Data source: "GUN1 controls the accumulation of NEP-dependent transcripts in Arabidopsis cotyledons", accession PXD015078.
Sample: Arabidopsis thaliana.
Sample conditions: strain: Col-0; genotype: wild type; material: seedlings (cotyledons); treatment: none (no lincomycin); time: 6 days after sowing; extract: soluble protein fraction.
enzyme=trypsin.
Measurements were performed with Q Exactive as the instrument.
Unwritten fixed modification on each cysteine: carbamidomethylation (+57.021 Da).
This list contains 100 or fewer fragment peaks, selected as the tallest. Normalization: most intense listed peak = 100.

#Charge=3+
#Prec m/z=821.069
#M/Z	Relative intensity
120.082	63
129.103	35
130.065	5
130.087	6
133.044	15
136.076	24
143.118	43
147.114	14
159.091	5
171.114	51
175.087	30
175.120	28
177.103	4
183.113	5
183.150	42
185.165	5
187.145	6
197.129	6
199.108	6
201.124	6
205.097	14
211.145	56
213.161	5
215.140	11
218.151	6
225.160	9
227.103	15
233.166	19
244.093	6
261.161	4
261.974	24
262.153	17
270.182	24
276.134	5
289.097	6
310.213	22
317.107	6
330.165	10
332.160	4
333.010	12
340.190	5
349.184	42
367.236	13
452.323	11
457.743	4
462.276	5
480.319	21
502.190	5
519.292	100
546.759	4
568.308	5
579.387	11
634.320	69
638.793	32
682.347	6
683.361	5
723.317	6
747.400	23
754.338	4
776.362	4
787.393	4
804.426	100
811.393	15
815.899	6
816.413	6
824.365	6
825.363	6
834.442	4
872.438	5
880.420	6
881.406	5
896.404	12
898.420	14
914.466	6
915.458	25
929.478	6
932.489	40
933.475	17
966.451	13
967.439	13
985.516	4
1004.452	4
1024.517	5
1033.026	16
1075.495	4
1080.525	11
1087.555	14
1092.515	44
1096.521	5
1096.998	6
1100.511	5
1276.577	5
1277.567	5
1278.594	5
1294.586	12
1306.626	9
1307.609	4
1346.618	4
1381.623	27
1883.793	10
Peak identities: y1 = 175.120, y2 = 262.153, y3 = 349.184, y4 = 462.276, y5 = 519.292, y6 = 634.320, y7 = 747.400, y8 = 804.426, y9 = 932.489, y10 = 1092.515, y10²⁺ = 546.759, y11 = 1294.586, y12 = 1381.623, y20²⁺ = 1096.521, b2 = 171.114, b3 = 270.182, b4 = 367.236, b5 = 480.319, b6 = 579.387, y3-NH3 = 332.160, y8-NH3 = 787.393, y9-H2O = 914.466, y9-NH3 = 915.458, y9-H2O²⁺ = 457.743, y10-NH3 = 1075.495, y11-H2O = 1276.577, y11-NH3 = 1277.567, y11-H2O²⁺ = 638.793, a2 = 143.118, a5 = 452.323, int. LS-H2O = 183.113, int. PL-CO = 183.150, int. LV-CO = 185.165, int. VP = 197.129, int. LS = 201.124, int. PL = 211.145, int. LV = 213.161, int. NE = 244.093, int. CQ = 289.097, int. LVP = 310.213, int. PLVGSN = 568.308, imm C(cam) = 133.044, imm W = 159.091
ID: GLVPLVGSNNESW[+15.9949]CQGLDGLSSR (prob. 75%)